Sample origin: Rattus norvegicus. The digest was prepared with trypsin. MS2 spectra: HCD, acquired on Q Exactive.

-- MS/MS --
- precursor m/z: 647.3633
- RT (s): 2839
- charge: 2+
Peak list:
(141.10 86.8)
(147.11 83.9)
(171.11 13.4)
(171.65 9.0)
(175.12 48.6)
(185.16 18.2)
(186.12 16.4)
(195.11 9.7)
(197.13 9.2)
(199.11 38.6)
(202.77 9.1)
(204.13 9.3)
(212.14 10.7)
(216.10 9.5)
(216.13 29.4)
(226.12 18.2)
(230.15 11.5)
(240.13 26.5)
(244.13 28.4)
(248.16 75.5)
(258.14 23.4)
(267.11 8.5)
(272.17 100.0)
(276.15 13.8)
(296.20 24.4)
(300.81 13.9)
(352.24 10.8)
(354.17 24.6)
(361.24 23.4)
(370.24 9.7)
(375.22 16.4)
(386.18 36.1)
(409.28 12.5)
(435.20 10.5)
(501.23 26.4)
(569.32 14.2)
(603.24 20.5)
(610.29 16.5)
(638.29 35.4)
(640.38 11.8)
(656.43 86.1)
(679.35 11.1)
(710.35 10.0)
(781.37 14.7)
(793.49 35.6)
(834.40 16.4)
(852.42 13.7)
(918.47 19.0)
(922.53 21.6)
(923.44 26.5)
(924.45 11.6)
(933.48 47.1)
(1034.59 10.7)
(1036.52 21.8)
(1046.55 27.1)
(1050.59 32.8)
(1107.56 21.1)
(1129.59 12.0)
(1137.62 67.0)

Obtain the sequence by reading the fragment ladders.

Converting the precursor at m/z 647.3633 (2+) to neutral mass gives 1292.712 Da.

Stepping through the y ions from the C-terminus, beginning from water plus a proton (19.018):
y1 147.11: +128.09 = K
y2 248.16: +101.05 = T
y3 361.24: +113.08 = L/I
y ion 656.43: +295.19 = a gap (residues unknown)
y ion 793.49: +137.06 = H
y ion 922.53: +129.04 = E
y ion 1050.59: +128.06 = Q
y ion 1137.62: +87.03 = S
Gap from the last y ion to MH+: 156.10 = V with the terminal +57.02

From the N-terminus, the b series, with one proton (1.007) as its origin:
b2 244.13: +243.12 = a gap consistent with D + K, or R + S
b4 501.23: +257.10 = a gap consistent with A + W, or C(+57.02) + P, or E + Q
b5 638.29: +137.06 = H
b7 834.40: +196.11 = a gap consistent with P + V
b8 933.48: +99.08 = V
b9 1046.55: +113.07 = L/I
End of the b ladder to MH+ - H2O: 229.16 = a gap consistent with K + T

That gives (+57.02)-VSQEH(196.11 Da)VLTK; these steps do not settle the rest. Read L as L or I.

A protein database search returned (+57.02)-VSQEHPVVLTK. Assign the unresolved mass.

196.11: PV, 196.121 by calculation
The peptide's calculated mass is 1292.709 Da.

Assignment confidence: 0.85
Ion assignments: 147.11: y1; 248.16: y2; 361.24: y3; 656.43: y6; 793.49: y7; 922.53: y8; 1050.59: y9; 1137.62: y10; 569.32: y10++; 244.13: b2; 501.23: b4; 638.29: b5; 834.40: b7; 933.48: b8; 1046.55: b9; 230.15: y2-H2O; 226.12: b2-H2O; 354.17: b3-H2O; 1129.59: b10-H2O; 216.13: a2; 610.29: a5; 197.13: int(PV); 216.10: int(SQ); 267.11: int(EH); 296.20: int(PVV); 409.28: int(PVVL)